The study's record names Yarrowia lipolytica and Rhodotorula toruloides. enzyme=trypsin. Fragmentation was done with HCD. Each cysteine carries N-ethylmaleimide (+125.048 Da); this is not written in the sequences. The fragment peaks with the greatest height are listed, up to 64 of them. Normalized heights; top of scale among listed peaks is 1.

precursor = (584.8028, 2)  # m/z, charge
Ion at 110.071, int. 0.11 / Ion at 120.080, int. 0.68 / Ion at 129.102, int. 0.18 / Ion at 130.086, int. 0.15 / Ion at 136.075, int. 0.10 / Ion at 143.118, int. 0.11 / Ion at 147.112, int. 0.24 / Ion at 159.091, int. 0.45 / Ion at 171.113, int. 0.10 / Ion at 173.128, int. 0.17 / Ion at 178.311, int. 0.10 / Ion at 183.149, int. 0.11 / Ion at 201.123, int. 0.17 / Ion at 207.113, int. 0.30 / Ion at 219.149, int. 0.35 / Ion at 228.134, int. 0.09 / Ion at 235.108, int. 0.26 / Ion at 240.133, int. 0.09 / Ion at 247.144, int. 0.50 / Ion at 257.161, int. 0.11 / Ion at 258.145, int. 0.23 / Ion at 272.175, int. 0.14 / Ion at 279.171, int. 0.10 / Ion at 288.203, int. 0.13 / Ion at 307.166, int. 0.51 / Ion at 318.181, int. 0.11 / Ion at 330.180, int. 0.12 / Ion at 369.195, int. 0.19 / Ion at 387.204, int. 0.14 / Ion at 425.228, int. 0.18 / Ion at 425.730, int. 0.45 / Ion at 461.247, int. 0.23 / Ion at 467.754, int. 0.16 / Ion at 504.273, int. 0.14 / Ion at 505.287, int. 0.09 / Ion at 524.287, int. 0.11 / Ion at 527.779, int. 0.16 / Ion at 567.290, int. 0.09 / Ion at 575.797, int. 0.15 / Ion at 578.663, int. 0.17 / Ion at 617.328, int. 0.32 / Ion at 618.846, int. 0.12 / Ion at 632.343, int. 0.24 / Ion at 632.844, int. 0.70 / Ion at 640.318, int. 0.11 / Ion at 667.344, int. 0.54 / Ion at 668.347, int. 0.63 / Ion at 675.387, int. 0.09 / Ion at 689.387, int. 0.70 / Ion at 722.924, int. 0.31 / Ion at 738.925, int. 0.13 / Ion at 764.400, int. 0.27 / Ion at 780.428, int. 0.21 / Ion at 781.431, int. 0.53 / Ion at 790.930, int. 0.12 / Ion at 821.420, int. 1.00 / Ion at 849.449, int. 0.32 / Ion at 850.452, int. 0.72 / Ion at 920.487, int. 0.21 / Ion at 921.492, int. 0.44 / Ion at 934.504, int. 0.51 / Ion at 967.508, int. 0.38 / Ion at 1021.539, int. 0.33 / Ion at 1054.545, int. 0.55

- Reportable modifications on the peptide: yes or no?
  No modifications to list.

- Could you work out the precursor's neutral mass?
  Take the m/z, subtract 1.00728, multiply what remains by 2, and you get 1167.591 Da.

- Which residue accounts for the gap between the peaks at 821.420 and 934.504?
  The observed gap, 113.084, agrees with the residue mass of leucine or isoleucine (L/I), 113.084.

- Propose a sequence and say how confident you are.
  FSLGFLNNEK (prob. 99%)

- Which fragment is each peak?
  immonium F at 120.080 | y1-H2O at 129.102 | y1-NH3 at 130.086 | y1 at 147.112 | a2 at 207.113 | b2 at 235.108 | y2-H2O at 258.145 | internal LGF at 318.181 | b3-H2O at 330.180 | b4-H2O at 387.204 | y8 2+ at 467.754 | precursor-H2O 2+ at 575.797 | y5 at 617.328 | y6 at 764.400 | y7 at 821.420 | y8 at 934.504 | y9 at 1021.539

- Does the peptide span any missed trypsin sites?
  No missed cleavages.

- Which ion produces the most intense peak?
  What appears at m/z 821.420 is y7, namely the last 7 residues (GFLNNEK), charge 1+.

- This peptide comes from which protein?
  RNA helicase (FGENESH: predicted gene_14.90, A0A0K3CLZ7, Rhodotorula toruloides), residues 852 to 861.

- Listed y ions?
  y1, y5, y6, y7, y8 and y9.